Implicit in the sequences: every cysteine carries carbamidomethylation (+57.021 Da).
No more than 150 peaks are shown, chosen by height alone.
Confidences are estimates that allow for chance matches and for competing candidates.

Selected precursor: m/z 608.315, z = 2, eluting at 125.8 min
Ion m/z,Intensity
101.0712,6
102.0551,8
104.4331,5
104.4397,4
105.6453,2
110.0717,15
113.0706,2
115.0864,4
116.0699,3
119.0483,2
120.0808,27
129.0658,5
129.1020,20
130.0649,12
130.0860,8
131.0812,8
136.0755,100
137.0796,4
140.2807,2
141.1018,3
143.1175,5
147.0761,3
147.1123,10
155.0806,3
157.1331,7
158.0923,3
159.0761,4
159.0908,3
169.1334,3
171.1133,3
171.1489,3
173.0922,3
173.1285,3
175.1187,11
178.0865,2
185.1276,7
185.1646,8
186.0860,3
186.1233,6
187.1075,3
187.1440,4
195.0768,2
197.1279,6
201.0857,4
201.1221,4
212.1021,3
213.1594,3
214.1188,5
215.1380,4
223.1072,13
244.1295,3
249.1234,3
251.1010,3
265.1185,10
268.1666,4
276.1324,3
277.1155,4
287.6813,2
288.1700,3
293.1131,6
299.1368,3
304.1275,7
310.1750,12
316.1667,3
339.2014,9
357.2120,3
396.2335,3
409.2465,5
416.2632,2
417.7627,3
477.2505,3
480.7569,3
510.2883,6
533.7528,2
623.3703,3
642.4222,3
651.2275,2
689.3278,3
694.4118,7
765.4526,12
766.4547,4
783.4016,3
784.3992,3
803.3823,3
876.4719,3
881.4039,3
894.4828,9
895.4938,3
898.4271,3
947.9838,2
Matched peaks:
147.11,y1 +K
310.18,y2 +Y
409.25,y3 +V
510.29,y4 +T
623.37,y5 +L
694.41,y6 +A
765.45,y7 +A
894.48,y8 +E
159.08,b2 +AS
129.10,y1-H2O
130.09,y1-NH3
339.20,y6-NH3++
876.47,y8-H2O
304.13,b3-H2O
131.08,a2
357.21,internal-AALT
102.06,E immonium
136.08,Y immonium
137.08,Y immonium isotope
766.45,y7 isotope
895.49,y8 isotope
Match: ASYEAALTVYK
Posterior probability: 99%
Also possible: none close
Molecular formula: C56H86N12O18
Calculated monoisotopic mass: 1214.6183 Da
Matched intensity: 45%
Bonds covered: 9 of 10
Protein: ABC transporter, substrate-binding protein, family 7 (L490_4178, A0ABR4RIB3)
Protein positions: 309-319
Termini: one end was not made by the enzyme

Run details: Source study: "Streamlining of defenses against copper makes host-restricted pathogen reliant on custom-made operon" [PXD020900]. Sampled organism(s): Bordetella bronchiseptica. The digestion used trypsin. The data come from Q Exactive.